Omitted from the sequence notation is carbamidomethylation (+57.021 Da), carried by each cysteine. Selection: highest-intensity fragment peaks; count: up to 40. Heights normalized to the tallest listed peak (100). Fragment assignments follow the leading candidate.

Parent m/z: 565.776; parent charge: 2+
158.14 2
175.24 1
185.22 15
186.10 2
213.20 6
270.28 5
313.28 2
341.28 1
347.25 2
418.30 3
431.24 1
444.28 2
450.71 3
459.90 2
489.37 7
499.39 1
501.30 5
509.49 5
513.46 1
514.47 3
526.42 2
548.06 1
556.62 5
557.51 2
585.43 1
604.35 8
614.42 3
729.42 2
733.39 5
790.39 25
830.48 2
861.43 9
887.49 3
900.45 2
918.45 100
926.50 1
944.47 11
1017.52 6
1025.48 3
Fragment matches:
y_1: 175.24
y_3: 347.25
y_4: 418.30
y_5: 489.37
y_6: 604.35
y_7: 733.39
y_8: 790.39
y_9: 861.43
y_10: 918.45
y_11: 1017.52
b_2: 213.20
b_3: 270.28
b_4: 341.28
y_10-18: 900.45
y_10-18^2: 450.71
a_2: 185.22
a_7: 614.42
Suggested sequence: LVGAGEDAAGDR
Confidence: 99%
Theoretical neutral mass: 1129.5364 Da | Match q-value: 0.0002

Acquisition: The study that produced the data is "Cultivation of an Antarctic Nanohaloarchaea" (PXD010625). Conditions of this sample: run type: fraction series; organism: Candidatus Nanohaloarchaeum antarcticus with Halorubrum lacusprofundi (enrichment co-culture); material: cells (whole cell protein extract); extract: SDS-PAGE gel slice, in-gel trypsin digest; fraction: gel slice 52-95 kDa. The digest was prepared with trypsin. Acquisition was done on Orbitrap Fusion Lumos. Fragment m/z values are accurate only to about 0.5.